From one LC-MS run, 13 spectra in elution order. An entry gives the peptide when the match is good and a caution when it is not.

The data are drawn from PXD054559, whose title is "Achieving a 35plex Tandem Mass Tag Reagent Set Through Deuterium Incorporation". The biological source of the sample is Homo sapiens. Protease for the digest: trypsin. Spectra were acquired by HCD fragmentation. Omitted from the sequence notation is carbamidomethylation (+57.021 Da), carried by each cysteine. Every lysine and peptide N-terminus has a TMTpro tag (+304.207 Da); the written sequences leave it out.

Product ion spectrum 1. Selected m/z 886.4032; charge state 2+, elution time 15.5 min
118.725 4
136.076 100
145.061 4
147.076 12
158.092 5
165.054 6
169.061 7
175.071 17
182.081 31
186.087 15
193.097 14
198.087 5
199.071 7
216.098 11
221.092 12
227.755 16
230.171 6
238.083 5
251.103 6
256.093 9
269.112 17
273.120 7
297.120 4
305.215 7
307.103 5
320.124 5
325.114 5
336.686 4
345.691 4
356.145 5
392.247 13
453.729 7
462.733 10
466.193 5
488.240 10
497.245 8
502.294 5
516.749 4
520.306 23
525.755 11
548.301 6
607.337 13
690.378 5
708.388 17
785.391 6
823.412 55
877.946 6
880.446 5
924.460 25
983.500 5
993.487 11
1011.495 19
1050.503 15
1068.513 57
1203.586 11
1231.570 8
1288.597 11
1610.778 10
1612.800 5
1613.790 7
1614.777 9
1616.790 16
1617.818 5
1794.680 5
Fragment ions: -
Ranking: unknown
Precursor neutral mass: 1770.792 Da

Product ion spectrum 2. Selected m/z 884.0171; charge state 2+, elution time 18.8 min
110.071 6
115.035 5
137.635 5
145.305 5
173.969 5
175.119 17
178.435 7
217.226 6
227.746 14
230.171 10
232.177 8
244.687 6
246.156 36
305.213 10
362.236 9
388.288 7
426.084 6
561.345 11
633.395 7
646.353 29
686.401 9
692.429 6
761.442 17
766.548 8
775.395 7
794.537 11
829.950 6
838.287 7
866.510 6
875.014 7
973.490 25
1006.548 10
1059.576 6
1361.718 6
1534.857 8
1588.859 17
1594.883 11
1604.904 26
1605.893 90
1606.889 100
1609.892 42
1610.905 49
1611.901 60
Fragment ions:
- y(1), 175.119
- y(2), 246.156
- intact tag, 305.213
- b(1), 362.236
- b(5)++, 561.345
- y(6), 646.353
- b(9)++, 761.442
- a(2), 766.548
- y(7), 775.395
- b(2), 794.537
- p-H2O++, 875.014
- y(9), 973.490
Ranking:
#1 GKPTEASIEAR [probable]
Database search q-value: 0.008 | Precursor neutral mass: 1766.020 Da | Stretches of unproven order: P3-T4, A6-E9

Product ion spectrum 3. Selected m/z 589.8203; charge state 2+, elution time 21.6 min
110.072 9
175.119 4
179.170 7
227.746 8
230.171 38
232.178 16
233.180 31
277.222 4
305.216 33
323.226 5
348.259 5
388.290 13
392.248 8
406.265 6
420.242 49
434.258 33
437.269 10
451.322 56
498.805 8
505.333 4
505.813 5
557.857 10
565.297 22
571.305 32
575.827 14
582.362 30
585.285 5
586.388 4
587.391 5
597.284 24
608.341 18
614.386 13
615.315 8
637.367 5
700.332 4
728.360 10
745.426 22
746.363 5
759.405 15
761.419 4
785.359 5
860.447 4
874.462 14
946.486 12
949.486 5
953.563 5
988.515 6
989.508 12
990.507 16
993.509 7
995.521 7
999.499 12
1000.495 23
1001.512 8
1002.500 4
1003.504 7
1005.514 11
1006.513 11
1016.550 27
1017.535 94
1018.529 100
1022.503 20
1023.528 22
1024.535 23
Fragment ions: -
Ranking: no peptide assigned
Precursor neutral mass: 1177.626 Da

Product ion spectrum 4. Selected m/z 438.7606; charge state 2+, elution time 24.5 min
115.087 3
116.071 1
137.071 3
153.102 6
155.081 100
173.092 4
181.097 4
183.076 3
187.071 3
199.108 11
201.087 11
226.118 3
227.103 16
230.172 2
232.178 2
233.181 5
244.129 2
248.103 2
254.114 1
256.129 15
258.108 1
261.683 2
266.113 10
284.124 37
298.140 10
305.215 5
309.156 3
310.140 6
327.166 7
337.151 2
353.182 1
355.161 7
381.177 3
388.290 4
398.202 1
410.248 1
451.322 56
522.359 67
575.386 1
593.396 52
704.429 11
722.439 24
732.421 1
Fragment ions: -
Ranking: no reliable match
Precursor neutral mass: 875.507 Da

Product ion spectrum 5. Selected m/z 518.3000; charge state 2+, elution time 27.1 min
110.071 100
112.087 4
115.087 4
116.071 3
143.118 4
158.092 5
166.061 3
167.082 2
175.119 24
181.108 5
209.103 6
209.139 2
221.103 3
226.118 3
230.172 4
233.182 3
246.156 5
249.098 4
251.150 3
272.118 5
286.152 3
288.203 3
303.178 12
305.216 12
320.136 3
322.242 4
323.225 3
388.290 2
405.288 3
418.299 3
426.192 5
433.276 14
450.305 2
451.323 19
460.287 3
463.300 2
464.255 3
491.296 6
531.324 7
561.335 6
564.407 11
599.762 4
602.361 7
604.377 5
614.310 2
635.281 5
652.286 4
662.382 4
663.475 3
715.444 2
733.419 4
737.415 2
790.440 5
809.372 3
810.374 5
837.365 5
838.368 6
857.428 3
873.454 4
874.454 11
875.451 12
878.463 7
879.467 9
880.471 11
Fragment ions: -
Ranking: no confident match
Precursor neutral mass: 1034.585 Da

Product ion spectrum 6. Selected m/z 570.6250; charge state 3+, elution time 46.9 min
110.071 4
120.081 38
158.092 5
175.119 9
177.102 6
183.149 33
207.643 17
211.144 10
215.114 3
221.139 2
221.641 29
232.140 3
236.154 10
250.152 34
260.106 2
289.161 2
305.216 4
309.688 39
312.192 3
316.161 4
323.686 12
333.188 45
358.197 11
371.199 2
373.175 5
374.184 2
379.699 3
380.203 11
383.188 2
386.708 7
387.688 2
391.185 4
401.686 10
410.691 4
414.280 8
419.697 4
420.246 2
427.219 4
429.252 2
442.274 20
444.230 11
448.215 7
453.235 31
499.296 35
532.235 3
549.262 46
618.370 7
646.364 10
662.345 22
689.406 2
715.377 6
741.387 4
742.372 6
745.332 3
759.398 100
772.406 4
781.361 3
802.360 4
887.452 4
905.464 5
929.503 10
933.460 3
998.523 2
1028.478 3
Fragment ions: -
Ranking: none found
Precursor neutral mass: 1708.853 Da

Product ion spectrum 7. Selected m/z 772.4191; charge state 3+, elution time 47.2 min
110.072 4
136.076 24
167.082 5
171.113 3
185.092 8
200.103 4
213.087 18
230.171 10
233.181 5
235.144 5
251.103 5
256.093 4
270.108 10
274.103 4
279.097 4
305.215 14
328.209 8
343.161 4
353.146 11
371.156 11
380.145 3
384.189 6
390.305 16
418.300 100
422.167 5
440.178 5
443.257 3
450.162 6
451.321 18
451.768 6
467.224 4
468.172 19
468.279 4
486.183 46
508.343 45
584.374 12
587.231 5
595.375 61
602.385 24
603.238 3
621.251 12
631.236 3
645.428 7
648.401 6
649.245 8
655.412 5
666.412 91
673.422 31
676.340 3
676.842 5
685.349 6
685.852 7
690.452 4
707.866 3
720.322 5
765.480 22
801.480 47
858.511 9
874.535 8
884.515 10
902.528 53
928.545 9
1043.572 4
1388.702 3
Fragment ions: -
Ranking: not identified
Precursor neutral mass: 2314.235 Da

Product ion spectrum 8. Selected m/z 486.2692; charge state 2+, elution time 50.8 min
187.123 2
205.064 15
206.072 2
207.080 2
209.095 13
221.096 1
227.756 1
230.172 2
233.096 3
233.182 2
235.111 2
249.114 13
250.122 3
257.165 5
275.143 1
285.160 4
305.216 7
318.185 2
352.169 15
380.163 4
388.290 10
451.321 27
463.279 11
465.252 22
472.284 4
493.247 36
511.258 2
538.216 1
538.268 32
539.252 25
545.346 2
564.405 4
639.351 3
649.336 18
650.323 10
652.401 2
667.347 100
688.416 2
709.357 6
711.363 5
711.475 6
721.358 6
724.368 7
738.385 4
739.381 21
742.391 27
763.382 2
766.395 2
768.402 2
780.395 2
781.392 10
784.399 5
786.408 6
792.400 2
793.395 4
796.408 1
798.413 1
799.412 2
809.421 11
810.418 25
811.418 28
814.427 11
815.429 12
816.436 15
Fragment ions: -
Ranking: unidentified
Precursor neutral mass: 970.524 Da

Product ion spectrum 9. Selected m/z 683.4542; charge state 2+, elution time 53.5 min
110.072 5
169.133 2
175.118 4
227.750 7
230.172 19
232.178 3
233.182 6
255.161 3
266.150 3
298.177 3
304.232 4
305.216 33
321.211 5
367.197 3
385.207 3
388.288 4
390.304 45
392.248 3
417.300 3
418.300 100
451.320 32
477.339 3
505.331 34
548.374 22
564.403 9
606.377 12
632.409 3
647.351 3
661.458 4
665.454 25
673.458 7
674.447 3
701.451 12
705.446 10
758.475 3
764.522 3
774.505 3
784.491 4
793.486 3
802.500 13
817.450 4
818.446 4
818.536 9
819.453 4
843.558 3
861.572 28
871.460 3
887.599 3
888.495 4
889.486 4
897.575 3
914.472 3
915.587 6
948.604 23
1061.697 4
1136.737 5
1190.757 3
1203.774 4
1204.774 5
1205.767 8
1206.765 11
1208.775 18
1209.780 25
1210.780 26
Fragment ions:
- internal PVT, 298.177
- intact tag, 305.216
- internal SPVT, 385.207
- a(1), 390.304
- b(1), 418.300
- y(1), 451.320
- a(2), 477.339
- b(2), 505.331
- y(2), 564.403
- y(3), 665.454
- a(4), 673.458
- p-H2O++, 674.447
- b(4), 701.451
- y(4), 764.522
- a(5), 774.505
- b(5)-H2O, 784.491
- b(5), 802.500
- y(5)-H2O, 843.558
- y(5), 861.572
- b(6)-H2O, 897.575
- b(6), 915.587
- y(6), 948.604
Ranking:
#1 LSPVTIK [probable]
#2 ISPVTLK [unlikely]
Precursor neutral mass: 1364.894 Da | Stretches of unproven order: none

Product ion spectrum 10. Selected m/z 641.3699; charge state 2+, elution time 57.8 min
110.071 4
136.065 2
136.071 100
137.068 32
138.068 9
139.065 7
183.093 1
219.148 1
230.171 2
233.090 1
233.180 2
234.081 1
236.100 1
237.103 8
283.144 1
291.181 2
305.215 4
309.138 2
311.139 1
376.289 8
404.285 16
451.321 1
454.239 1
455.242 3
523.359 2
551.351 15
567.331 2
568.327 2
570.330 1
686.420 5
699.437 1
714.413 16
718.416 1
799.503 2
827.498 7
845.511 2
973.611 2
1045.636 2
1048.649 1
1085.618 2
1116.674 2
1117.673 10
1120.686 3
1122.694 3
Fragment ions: -
Ranking: no confident match
Precursor neutral mass: 1280.725 Da

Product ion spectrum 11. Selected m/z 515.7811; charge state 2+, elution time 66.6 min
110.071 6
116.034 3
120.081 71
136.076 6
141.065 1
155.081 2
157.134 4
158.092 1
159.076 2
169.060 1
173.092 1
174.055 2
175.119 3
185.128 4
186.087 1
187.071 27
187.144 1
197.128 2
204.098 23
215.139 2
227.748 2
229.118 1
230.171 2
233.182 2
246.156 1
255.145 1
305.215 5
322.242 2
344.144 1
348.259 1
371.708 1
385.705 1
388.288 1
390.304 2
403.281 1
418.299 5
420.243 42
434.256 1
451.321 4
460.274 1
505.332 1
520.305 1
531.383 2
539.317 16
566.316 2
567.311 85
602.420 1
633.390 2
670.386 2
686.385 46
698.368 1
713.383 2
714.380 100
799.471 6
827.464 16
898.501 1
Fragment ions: -
Ranking: unknown
Precursor neutral mass: 1029.548 Da

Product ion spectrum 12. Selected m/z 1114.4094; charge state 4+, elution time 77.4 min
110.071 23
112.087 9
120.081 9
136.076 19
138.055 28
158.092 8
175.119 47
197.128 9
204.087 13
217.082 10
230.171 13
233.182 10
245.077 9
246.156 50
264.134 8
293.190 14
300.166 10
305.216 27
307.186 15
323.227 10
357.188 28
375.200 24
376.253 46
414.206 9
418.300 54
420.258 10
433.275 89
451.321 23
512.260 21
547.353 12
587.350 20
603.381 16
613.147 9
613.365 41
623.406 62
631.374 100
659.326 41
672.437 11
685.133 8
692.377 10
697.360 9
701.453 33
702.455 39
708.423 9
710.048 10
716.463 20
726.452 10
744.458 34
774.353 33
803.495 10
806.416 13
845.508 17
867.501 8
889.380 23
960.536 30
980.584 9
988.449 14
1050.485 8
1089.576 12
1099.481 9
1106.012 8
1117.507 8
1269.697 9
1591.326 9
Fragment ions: -
Ranking: no peptide assigned
Precursor neutral mass: 4453.608 Da

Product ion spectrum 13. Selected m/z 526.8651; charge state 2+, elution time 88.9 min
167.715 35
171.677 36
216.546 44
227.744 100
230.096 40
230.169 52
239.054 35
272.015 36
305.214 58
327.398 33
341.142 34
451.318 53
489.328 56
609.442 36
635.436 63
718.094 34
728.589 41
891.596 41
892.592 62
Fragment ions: -
Ranking: unidentified
Precursor neutral mass: 1051.716 Da